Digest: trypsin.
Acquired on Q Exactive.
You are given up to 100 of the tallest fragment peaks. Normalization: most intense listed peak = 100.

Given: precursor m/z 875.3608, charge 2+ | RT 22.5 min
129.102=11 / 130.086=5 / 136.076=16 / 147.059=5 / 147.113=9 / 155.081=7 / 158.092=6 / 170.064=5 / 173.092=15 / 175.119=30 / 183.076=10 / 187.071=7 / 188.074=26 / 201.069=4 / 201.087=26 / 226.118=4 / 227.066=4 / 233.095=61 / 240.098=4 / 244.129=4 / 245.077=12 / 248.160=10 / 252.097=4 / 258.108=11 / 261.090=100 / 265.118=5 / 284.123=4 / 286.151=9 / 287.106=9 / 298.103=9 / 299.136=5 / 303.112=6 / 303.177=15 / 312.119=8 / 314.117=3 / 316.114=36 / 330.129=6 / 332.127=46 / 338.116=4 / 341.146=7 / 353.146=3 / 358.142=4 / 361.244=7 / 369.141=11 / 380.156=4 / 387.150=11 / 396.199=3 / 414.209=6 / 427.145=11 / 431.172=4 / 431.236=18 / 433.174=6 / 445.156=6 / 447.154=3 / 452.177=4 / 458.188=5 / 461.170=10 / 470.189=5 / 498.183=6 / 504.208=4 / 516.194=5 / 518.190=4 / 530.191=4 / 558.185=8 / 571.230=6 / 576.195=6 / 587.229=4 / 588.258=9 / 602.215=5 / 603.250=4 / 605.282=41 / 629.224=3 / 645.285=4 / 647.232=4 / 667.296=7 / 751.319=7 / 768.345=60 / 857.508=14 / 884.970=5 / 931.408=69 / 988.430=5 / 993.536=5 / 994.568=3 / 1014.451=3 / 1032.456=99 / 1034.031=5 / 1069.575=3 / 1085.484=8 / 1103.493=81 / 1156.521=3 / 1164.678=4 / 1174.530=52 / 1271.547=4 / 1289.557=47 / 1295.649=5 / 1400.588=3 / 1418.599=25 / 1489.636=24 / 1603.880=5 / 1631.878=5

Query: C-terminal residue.
It is arginine (R).

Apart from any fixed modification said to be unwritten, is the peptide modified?
Yes. Modification entry: propionamide on C11.

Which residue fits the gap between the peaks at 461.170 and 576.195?
For a gap of 115.025, the match is aspartate (D), with residue mass 115.027.

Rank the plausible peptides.
MEAEDAATYYC(+71.04)QQR
Chance of being right: 0.90

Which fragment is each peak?
261.09 b2 | 1032.46 y7 | 1103.49 y8 | 931.41 y6 | 233.10 a2 | 768.35 y5 | 1174.53 y9 | 1289.56 y10 | 332.13 b3 | 605.28 y4 | 316.11 int AED | 175.12 y1 | 201.09 int EA | 1418.60 y11 | 1489.64 y12 | 431.24 y3 | 136.08 imm. Y | 173.09 int AT | 303.18 y2 | 245.08 int ED | 258.11 int DAA | 387.15 int AEDA | 183.08 int EA-H2O | 461.17 b4 | 286.15 y2-NH3 | 298.10 int AED-H2O | 588.26 y4-NH3 | 1085.48 y8-H2O | 312.12 int EAE-H2O | 558.19 b5-H2O | 751.32 y5-NH3 | 187.07 int DA | 155.08 int AT-H2O | 303.11 int C(+71.04)Q | 158.09 y1-NH3 | 414.21 y3-NH3 | 330.13 int EAE | 445.16 int EAED | 433.17 a4 | 576.20 b5 | 265.12 int TY | 338.12 int YC(+71.04) | 226.12 int AAT-H2O | 647.23 b6 | 431.17 int C(+71.04)QQ | 227.07 int ED-H2O | 244.13 int AAT | 1271.55 y10-H2O | 645.29 y10++ | 1156.52 y9-H2O | 314.12 b3-H2O | 1400.59 y11-H2O | 1014.45 y7-H2O | 629.22 b6-H2O